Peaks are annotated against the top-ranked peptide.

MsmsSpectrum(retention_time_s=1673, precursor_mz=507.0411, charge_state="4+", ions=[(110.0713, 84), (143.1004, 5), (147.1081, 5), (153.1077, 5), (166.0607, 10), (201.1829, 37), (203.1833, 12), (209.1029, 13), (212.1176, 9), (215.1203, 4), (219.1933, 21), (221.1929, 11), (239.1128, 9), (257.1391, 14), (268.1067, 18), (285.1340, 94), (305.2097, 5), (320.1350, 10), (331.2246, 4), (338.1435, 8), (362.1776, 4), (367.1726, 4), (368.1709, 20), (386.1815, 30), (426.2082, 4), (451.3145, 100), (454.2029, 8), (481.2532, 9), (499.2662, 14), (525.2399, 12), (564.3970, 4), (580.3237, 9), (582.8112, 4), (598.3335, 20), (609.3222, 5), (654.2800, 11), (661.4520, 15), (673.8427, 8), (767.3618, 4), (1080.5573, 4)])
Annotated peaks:
m/z 451.3145: y1 +K[iTRAQ8plex]
m/z 564.3970: y2 +L
m/z 661.4520: y3 +P
m/z 285.1340: b2 +FH
m/z 386.1815: b3 +T
m/z 499.2662: b4 +I
m/z 598.3335: b5 +V
m/z 582.8112: b10(2+)
m/z 368.1709: b3-H2O
m/z 481.2532: b4-H2O
m/z 580.3237: b5-H2O
m/z 609.3222: b11-H2O(2+)
m/z 673.8427: b12-H2O(2+)
m/z 257.1391: a2
m/z 209.1029: int HA
m/z 239.1128: int HT
m/z 320.1350: int HAE-H2O
m/z 338.1435: int HAE
m/z 367.1726: int TQH
m/z 454.2029: int STQH
m/z 110.0713: imm. H
m/z 305.2097: cleaved tag
Ranking:
- FHTIVISTQHAEPLK[iTRAQ8plex] - 99%
Formula: C86[13C]7H149N24[15N]O25
Monoisotopic mass: 2024.1362 Da
Precursor mass error: -0.4 ppm
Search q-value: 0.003
Stretches of unproven order: F1-H2, I6-H10, A11-E12

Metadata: The sample analysed here came from Prorocentrum donghaiense. The study asks how temperature changes the proteome of the marine dinoflagellate Prorocentrum donghaiense. Cultures were acclimated semi-continuously at 19, 22, 25 and 28 °C, and two biological replicates per temperature were combined in one iTRAQ 8-plex set that was fractionated before LC-MS/MS. Recorded for this sample: material: cells; medium: K medium in filtered seawater (30 psu); itraq mix: 19, 22, 25 and 28 °C, two biological replicates each. Cleavage enzyme: trypsin. Peptides were fragmented with HCD and the spectra were recorded on Q Exactive.